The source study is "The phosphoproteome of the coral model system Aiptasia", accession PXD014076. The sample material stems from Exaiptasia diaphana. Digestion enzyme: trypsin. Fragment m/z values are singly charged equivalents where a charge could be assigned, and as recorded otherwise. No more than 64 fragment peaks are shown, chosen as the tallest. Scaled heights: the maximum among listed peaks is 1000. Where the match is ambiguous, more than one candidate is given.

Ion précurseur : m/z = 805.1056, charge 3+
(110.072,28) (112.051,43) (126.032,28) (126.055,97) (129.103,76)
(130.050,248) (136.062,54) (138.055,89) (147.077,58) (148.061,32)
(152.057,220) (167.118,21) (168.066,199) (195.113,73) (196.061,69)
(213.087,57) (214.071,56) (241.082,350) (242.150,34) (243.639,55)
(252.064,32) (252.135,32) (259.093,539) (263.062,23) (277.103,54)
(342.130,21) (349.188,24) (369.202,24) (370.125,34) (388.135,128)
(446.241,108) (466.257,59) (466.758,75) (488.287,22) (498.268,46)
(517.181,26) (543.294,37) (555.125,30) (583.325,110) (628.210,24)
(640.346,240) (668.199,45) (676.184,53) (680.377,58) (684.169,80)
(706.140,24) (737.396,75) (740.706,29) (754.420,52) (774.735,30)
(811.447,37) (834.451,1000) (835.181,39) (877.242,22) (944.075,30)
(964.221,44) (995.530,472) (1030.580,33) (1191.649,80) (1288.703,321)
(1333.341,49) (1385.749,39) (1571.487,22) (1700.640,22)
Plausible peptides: {"PPPPPPPPGPPPPPVPSGPPGNNKK": "good"}
Molecular formula: C114H173N29O29; Calculated monoisotopic mass: 2412.2954 Da; Precursor error: -0.2 ppm; Source protein: WH2 domain-containing protein (A0A913Y2D7); Precursor neutral mass: 2412.295 Da
Peak labels: 754.420 (y7) | 811.447 (y8 +G) | 995.530 (y10 +PS) | 498.268 (y10^2) | 1191.649 (y12 +PV) | 1288.703 (y13 +P) | 1385.749 (y14 +P) | 195.113 (b2 +PP) | 583.325 (b6) | 680.377 (b7 +P) | 834.451 (b9 +PG) | 129.103 (y1-H2O) | 243.639 (y4-NH3^2) | 543.294 (y5-NH3) | 640.346 (y6-NH3) | 737.396 (y7-NH3) | 369.202 (y7-NH3^2) | 167.118 (a2) | 252.135 (PPG internal) | 349.188 (PPPG internal) | 446.241 (PPPPG internal) | 488.287 (PPPPV internal)